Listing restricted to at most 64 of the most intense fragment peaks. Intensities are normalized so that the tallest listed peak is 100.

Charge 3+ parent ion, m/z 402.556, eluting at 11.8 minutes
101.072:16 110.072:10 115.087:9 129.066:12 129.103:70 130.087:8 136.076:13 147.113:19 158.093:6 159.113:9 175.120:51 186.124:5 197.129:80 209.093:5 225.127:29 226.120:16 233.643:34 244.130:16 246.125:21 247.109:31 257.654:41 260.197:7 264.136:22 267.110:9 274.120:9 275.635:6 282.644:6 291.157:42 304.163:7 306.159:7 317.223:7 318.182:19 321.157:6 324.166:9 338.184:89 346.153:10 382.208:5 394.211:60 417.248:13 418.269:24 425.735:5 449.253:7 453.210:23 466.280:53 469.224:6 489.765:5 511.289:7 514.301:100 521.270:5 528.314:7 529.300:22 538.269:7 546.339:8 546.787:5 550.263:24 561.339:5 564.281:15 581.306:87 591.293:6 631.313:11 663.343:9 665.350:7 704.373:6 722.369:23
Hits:
  LNAGKGPVYMR [0.99]
PTMs: none
Protein's organism: Acididesulfobacillus acetoxydans
Observed mass: 1204.646 Da
Explained peaks: 175.12 [y1], 306.16 [y2], 469.22 [y3], 665.35 [y5], 722.37 [y6], 425.74 [y7++], 489.77 [y9++], 546.79 [y10++], 158.09 [y1-NH3], 538.27 [y10-NH3++], 338.18 [b4-H2O], 466.28 [b5-H2O], 233.64 [b5-H2O++], 136.08 [imm Y]

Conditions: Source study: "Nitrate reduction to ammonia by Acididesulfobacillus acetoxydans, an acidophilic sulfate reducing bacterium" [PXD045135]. Origin (species): Acididesulfobacillus acetoxydans. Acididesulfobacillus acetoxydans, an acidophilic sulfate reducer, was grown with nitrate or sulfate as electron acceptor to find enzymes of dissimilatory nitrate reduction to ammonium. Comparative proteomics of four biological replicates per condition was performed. Conditions of this sample: strain: DSM 29876; material: cells; medium: anoxic basal medium with glycerol and yeast extract; time: mid-exponential phase; treatment: sulfate as electron acceptor (20 mM sulfate). Cleaved with trypsin. Fragmentation was carried out by HCD, with Orbitrap Exploris 480 as the instrument.